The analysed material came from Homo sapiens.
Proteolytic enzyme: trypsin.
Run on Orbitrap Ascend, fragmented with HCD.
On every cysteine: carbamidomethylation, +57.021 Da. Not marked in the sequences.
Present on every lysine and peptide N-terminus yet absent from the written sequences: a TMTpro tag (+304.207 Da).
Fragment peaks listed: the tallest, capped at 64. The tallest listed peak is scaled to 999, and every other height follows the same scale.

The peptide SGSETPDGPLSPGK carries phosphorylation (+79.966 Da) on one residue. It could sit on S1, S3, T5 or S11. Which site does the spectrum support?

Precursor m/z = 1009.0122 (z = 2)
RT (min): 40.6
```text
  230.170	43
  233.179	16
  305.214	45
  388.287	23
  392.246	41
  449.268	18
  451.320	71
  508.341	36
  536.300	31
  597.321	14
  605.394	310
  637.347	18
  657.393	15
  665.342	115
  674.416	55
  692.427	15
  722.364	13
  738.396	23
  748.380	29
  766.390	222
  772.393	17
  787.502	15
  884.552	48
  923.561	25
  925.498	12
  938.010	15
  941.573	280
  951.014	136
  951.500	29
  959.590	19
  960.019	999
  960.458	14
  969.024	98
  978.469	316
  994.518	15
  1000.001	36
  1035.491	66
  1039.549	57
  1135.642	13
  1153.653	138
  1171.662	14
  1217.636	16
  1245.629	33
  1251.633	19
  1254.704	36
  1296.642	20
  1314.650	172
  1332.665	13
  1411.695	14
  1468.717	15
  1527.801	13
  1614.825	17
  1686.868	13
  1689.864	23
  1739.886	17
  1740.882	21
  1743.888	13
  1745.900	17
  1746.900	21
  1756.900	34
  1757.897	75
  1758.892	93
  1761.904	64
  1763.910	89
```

SGSETPDGPLS(ph)PGK, with S11 as the site. For b(5) at 766.390, b(7) at 978.469 and b(8) at 1035.491, S11 gives a match and placement on T5 gives none. Localization to S11 is in line with b(4) at 665.342, b(5) at 766.390 and b(7) at 978.469; localization to S3 is not. The modification must be on S11, not on S1, to fit b(4) at 665.342, b(5) at 766.390 and b(7) at 978.469.

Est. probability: 99%
Ion assignments:
y(1) +K: 451.320
y(2) +G: 508.341
y(3) +P: 605.394
y(4) +S(ph): 772.393
y(7) +GPL: 1039.549
y(9) +PD: 1251.633
b(1) +S: 392.246
b(2) +G: 449.268
b(3) +S: 536.300
b(4) +E: 665.342
b(5) +T: 766.390
b(7) +PD: 978.469
b(8) +G: 1035.491
b(10) +PL: 1245.629
y(4)-H3PO4: 674.416
y(5)-H3PO4: 787.502
y(6)-H3PO4: 884.552
y(7)-H3PO4: 941.573
y(9)-H3PO4: 1153.653
y(10)-H3PO4: 1254.704
y(13)-H3PO4: 1527.801
b(5)-H2O: 748.380
b(7)-H2O: 960.458
b(11)-H3PO4: 1314.650
b(12)-H3PO4: 1411.695
b(13)-H3PO4: 1468.717
a(4): 637.347
a(5): 738.396
a(10): 1217.636
parent-H3PO4²⁺: 960.019
parent-H2O²⁺: 1000.001
intact tag: 305.214